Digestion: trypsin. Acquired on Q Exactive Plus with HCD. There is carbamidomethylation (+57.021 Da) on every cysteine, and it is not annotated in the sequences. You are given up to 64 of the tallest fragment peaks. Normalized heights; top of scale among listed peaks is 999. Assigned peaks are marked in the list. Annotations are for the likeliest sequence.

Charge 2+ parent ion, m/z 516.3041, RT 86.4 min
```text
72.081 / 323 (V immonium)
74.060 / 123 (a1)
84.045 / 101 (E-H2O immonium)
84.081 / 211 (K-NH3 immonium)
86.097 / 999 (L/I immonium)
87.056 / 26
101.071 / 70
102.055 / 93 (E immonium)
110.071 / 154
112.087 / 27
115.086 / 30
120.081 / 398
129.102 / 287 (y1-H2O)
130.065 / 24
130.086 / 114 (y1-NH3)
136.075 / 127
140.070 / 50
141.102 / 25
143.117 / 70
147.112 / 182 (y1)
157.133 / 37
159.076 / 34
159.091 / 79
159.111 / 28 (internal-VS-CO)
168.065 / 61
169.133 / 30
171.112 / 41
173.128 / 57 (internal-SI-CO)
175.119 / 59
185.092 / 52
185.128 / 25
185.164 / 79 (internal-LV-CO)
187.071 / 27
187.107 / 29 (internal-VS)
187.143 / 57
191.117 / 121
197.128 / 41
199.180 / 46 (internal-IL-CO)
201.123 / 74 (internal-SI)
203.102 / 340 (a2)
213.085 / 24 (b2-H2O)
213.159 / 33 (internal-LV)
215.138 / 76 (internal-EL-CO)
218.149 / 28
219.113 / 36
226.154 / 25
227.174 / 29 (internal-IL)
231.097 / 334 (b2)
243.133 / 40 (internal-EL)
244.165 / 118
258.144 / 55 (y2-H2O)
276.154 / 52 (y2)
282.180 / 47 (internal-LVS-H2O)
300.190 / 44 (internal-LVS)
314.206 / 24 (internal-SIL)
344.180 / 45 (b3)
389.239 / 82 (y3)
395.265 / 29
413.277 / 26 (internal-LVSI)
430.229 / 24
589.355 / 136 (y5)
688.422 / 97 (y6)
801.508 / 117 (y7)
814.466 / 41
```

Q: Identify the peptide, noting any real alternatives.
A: TELVSILEK
Estimated probability: 0.99